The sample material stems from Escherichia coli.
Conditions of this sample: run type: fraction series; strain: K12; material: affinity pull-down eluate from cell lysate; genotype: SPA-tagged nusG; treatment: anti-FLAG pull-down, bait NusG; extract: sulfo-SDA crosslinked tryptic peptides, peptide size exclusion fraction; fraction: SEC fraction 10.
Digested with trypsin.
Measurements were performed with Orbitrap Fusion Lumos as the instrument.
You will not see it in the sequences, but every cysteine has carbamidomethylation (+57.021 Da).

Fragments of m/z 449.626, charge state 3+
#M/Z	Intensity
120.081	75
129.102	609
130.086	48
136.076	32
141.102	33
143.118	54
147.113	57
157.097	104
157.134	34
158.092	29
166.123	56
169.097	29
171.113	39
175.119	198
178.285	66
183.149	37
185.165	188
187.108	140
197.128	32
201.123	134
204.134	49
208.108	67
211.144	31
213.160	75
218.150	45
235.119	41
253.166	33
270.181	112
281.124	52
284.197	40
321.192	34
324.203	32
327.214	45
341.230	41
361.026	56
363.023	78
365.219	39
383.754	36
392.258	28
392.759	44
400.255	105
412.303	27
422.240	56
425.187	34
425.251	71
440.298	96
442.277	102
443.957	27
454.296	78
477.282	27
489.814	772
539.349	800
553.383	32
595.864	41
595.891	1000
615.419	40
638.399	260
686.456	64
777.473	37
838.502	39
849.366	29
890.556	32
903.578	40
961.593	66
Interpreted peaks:
- y(1), 175.12
- y(4), 442.28
- y(6), 638.40
- y(8)^2, 454.30
- y(9)^2, 489.81
- y(10)^2, 539.35
- y(11)^2, 595.89
- b(2), 157.10
- b(3), 270.18
- y(1)-NH3, 158.09
- y(3)-H2O, 327.21
- y(4)-NH3, 425.25
- y(7)-NH3, 777.47
- y(8)-NH3, 890.56
- y(9)-NH3, 961.59
- a(2), 129.10
- internal VA-CO, 143.12
- internal VA, 171.11
- internal VL-CO, 185.17
- internal PV, 197.13
- internal VL, 213.16
- internal LVA, 284.20
- internal ALR, 341.23
- internal VALR, 440.30
Peptide call: GVLVALRPVPGIR, almost certain
Elemental formula: C62H111N19O14
Calculated monoisotopic mass: 1345.8558 Da
Explained intensity: 71%
Bonds covered: 7 of 12
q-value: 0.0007
Neutral mass: 1345.856 Da
Order not shown by the fragments: G1-V2, L6-R7, P8-V9, P10-I12